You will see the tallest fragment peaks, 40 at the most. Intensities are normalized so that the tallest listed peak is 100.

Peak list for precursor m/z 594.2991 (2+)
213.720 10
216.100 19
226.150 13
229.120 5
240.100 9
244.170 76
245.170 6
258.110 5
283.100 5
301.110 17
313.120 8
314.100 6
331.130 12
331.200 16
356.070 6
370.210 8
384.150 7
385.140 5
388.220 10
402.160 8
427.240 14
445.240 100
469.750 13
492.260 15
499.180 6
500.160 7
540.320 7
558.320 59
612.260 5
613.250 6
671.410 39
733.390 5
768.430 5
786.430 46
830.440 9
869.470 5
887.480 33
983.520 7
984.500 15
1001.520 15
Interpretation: DANTDLIGGSPK (0.99)
Mods: none; Mass error: +0.6 ppm; Explained intensity: 79%; Protein: Monocarboxylate transporter 1 (Slc16a1, P53987); Position in protein: 221-232; Species: Rattus norvegicus; Cleavage: one end was not made by the enzyme
Identified fragments:
244.170	y2
283.100	b3-H2O
301.110	b3
331.200	y3
370.210	y4-H2O
384.150	b4-H2O
385.140	b4-NH3
388.220	y4
402.160	b4
445.240	y5
492.260	y10-H2O^2+
499.180	b5-H2O
500.160	b5-NH3
540.320	y6-H2O
558.320	y6
612.260	b6-H2O
613.250	b6-NH3
671.410	y7
768.430	y8-H2O
786.430	y8
869.470	y9-H2O
887.480	y9
983.520	y10-H2O
984.500	y10-NH3
1001.520	y10

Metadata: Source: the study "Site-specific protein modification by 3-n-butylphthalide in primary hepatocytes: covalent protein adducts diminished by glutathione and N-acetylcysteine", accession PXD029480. The sample comes from Rattus norvegicus. The proteins underwent trypsin digestion. Source instrument: Q Exactive HF-X.